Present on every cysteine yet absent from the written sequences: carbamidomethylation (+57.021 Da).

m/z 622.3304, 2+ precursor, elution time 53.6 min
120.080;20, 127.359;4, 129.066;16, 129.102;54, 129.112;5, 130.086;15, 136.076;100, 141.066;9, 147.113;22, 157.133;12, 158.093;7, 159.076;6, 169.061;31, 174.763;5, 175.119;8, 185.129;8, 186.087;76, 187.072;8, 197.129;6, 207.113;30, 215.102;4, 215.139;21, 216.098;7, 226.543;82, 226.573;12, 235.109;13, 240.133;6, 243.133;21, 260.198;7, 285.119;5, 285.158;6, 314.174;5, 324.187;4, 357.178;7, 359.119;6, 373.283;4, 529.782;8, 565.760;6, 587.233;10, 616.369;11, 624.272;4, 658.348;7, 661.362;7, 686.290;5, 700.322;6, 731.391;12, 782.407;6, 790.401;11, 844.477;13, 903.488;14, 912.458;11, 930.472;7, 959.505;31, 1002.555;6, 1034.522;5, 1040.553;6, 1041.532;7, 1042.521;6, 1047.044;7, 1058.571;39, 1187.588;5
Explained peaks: 147.11 -> y1+ +K; 260.20 -> y2+ +L; 373.28 -> y3+ +I; 616.37 -> y5+ +NE; 731.39 -> y6+ +D; 844.48 -> y7+ +L; 959.51 -> y8+ +D; 1058.57 -> y9+ +V; 529.78 -> y9++; 186.09 -> b2+ +GQ; 285.16 -> b3+ +V; 129.10 -> y1-H2O+; 130.09 -> y1-NH3+; 1040.55 -> y9-H2O+; 1041.53 -> y9-NH3+; 169.06 -> b2-NH3+; 158.09 -> a2+; 357.18 -> int NEI; 359.12 -> int DNE
Peptide candidates: {"GQVDLDNEILK": "99%"}
Modifications: none; Formula: C53H90N14O20; Mass error: +0.5 ppm; Bonds covered: 8 of 10; Precursor neutral mass: 1242.646 Da; Order taken from the database: G1-Q2, N7-E8
Likely interfering peptide: ELVLENVSSVR/2 at m/z 622.85, with 175.12 -> y1+; 243.13 -> b2+; 661.36 -> y6+; 790.40 -> y7+; 903.49 -> y8+; 1002.56 -> y9+

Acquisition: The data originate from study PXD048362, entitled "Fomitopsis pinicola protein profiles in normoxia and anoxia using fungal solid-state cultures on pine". The biological source of the sample is Fomitopsis pinicola. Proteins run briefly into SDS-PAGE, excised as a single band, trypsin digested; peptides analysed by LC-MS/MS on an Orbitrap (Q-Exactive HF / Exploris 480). Digestion enzyme: trypsin. MS instrument: Orbitrap Exploris 480.